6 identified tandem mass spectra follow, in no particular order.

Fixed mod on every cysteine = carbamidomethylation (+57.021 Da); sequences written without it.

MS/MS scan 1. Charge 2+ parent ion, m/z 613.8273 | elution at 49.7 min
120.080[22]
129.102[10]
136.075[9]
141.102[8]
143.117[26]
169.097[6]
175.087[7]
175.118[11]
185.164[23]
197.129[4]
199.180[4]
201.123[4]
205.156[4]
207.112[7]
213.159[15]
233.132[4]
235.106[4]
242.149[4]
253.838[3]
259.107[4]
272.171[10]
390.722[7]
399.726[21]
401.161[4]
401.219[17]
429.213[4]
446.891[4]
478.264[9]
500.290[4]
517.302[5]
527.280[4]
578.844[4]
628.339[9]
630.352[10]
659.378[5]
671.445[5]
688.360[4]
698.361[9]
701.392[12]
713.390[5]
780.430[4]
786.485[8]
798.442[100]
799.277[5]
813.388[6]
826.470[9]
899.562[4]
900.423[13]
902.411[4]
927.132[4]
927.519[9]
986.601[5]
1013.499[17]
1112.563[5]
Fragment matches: 175.118 -> y1, 272.171 -> y2, 630.352 -> y6, 701.392 -> y7, 798.442 -> y8, 399.726 -> y8++, 259.107 -> b2, 429.213 -> b4, 780.430 -> y8-H2O, 390.722 -> y8-H2O++, 401.219 -> a4, 141.102 -> int. PA-CO, 169.097 -> int. PA, 197.129 -> int. VP, 527.280 -> int. PATTGV, 120.080 -> immonium F
Best hit: (-17.03)-QFGIPATTGVPR, 99%

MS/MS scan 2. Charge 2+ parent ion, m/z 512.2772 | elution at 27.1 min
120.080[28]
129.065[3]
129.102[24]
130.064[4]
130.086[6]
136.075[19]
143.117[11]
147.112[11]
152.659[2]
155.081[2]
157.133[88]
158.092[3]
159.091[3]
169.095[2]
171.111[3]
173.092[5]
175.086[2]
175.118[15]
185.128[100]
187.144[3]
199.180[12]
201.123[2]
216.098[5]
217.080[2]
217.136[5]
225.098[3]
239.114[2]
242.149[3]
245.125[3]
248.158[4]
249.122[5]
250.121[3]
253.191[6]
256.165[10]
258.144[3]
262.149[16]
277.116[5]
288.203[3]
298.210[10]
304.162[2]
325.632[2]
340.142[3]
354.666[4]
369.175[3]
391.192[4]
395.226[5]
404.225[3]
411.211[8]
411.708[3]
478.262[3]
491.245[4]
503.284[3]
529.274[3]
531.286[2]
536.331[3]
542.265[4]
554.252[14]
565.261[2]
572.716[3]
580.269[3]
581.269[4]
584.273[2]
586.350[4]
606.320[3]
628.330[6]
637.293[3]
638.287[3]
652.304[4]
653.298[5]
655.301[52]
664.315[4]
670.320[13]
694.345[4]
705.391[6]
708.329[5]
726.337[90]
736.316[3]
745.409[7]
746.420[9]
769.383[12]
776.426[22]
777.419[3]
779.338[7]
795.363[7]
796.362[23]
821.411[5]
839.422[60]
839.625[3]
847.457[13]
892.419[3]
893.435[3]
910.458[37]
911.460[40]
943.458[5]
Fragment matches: 175.118 -> y1, 262.149 -> y2, 391.192 -> y3, 554.252 -> y4, 655.301 -> y5, 726.337 -> y6, 839.422 -> y7, 910.458 -> y8, 185.128 -> b2, 298.210 -> b3, 158.092 -> y1-NH3, 245.125 -> y2-NH3, 637.293 -> y5-H2O, 708.329 -> y6-H2O, 354.666 -> y6-H2O++, 821.411 -> y7-H2O, 411.211 -> y7-H2O++, 893.435 -> y8-NH3, 157.133 -> a2, 155.081 -> int. AT-H2O, 173.092 -> int. AT, 217.080 -> int. ES, 256.165 -> int. AIA, 136.075 -> immonium Y, 911.460 -> y8 iso1
Best hit: IAIATYESR, 99%

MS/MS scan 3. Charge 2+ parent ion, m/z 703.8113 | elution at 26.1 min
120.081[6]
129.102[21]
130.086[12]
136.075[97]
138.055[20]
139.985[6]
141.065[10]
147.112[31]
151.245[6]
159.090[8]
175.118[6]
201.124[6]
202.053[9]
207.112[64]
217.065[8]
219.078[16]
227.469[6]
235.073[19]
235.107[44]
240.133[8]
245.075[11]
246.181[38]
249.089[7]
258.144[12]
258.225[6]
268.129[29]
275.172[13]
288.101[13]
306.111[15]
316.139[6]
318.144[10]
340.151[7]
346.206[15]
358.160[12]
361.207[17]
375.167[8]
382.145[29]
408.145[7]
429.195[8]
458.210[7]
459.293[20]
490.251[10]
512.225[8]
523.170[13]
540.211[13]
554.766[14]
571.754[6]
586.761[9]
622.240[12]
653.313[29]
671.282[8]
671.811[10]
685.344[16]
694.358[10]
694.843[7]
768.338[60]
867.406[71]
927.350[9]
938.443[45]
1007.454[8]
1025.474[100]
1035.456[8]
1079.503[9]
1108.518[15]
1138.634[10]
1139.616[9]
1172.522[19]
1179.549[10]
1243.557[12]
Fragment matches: 147.112 -> y1, 246.181 -> y2, 361.207 -> y3, 490.251 -> y4, 653.313 -> y5, 768.338 -> y6, 867.406 -> y7, 938.443 -> y8, 1025.474 -> y9, 1172.522 -> y10, 586.761 -> y10++, 1243.557 -> y11, 235.107 -> b2, 382.145 -> b3, 540.211 -> b5, 129.102 -> y1-H2O, 130.086 -> y1-NH3, 1007.454 -> y9-H2O, 1108.518 -> y10-CH4SO, 1179.549 -> y11-CH4SO, 318.144 -> b3-CH4SO, 207.112 -> a2, 671.811 -> precursor-CH4SO++, 217.065 -> int. M(+15.99)S-H2O, 219.078 -> int. AM(+15.99), 235.073 -> int. M(+15.99)S, 240.133 -> int. SAV-H2O, 245.075 -> int. ED, 258.144 -> int. SAV, 288.101 -> int. AM(+15.99)S-H2O, 306.111 -> int. AM(+15.99)S, 523.170 -> int. DYED, 136.075 -> immonium Y
Best hit: YAM(+15.99)SAVDYEDVK, 99%

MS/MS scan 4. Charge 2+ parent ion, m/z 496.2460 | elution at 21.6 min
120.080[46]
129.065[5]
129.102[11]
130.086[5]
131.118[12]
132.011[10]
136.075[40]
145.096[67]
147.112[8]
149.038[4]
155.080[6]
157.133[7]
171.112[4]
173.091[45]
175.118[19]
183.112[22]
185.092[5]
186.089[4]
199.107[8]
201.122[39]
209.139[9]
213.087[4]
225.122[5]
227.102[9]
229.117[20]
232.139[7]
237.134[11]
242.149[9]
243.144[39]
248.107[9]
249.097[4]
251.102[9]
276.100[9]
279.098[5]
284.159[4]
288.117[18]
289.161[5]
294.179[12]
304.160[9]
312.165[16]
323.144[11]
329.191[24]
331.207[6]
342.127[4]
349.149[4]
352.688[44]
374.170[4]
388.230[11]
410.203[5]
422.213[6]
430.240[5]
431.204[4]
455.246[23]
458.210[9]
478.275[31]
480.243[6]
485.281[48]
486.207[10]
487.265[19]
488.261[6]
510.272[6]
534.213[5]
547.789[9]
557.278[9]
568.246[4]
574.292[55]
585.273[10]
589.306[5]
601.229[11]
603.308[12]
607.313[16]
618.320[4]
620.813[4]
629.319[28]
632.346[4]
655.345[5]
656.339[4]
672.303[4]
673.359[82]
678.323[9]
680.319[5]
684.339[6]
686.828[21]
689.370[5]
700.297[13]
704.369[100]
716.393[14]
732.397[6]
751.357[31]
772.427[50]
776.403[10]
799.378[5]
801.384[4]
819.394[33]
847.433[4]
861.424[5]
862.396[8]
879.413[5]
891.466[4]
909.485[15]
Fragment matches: 175.118 -> y1, 232.139 -> y2, 331.207 -> y3, 478.275 -> y4, 607.313 -> y5, 304.160 -> y5++, 704.369 -> y6, 352.688 -> y6++, 819.394 -> y7, 410.203 -> y7++, 173.091 -> b2, 288.117 -> b3, 589.306 -> y5-H2O, 801.384 -> y7-H2O, 155.080 -> b2-H2O, 145.096 -> a2, 342.127 -> int. DPE, 374.170 -> int. PEF, 120.080 -> immonium F
Best hit: TADPEFVGR, 99%

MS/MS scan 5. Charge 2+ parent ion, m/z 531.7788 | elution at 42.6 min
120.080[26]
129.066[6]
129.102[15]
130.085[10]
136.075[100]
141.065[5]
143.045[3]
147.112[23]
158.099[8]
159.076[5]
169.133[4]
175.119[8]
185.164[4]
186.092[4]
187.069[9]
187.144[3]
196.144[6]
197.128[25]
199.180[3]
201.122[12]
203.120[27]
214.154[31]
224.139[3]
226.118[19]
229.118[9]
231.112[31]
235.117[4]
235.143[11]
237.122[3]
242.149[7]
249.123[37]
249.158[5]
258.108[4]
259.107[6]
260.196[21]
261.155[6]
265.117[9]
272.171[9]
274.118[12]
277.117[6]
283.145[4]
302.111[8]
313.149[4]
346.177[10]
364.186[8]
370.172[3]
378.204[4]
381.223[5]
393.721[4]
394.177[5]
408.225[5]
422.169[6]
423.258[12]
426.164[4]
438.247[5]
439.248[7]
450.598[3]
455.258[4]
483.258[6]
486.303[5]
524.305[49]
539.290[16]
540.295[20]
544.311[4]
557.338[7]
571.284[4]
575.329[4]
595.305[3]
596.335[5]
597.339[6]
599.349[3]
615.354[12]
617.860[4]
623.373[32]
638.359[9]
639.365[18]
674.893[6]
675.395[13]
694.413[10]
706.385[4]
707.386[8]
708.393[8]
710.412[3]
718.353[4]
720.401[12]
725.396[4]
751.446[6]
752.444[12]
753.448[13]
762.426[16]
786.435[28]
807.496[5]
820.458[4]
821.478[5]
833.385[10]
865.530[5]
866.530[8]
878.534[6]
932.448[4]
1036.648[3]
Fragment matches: 147.112 -> y1, 260.196 -> y2, 423.258 -> y3, 524.305 -> y4, 623.373 -> y5, 786.435 -> y6, 393.721 -> y6++, 277.117 -> b2, 129.102 -> y1-H2O, 130.085 -> y1-NH3, 259.107 -> b2-H2O, 422.169 -> b3-H2O, 249.123 -> a2, 346.177 -> int. YVT-H2O, 364.186 -> int. YVT, 378.204 -> int. TYL, 120.080 -> immonium F, 136.075 -> immonium Y
Best hit: EFYVTYLK, 99%

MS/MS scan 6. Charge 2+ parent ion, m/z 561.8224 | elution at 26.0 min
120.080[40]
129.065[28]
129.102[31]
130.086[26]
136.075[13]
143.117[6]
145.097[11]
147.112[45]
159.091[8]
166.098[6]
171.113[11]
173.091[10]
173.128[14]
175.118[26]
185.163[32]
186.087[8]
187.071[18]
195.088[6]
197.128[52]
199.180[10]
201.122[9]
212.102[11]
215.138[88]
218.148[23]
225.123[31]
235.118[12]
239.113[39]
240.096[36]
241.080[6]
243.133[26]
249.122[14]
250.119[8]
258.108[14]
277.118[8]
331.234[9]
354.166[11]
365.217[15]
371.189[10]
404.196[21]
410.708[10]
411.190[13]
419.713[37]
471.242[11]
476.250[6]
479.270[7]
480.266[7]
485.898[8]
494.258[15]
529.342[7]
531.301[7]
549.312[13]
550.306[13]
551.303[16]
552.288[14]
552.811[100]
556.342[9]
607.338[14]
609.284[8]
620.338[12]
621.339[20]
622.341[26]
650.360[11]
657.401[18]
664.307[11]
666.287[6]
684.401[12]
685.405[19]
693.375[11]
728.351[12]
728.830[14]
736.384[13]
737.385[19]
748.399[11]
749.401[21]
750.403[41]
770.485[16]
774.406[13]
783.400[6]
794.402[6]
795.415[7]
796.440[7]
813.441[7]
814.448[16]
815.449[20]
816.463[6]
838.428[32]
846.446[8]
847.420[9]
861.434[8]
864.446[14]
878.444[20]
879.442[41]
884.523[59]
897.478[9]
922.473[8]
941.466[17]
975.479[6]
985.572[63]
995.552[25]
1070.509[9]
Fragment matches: 175.118 -> y1, 529.342 -> y4, 657.401 -> y5, 770.485 -> y6, 884.523 -> y7, 985.572 -> y8, 239.113 -> b2, 552.811 -> precursor-H2O++
Best hit: HTNIQQLIR, 99%

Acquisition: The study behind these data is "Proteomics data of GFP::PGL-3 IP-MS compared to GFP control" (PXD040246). The sample was taken from Caenorhabditis elegans. Experimental condition: material: embryos; treatment: heat stress (26 °C); extract: GFP-Trap immunoprecipitation. For digestion, trypsin was used. MS instrument: Orbitrap Exploris 480 | fragmentation: HCD.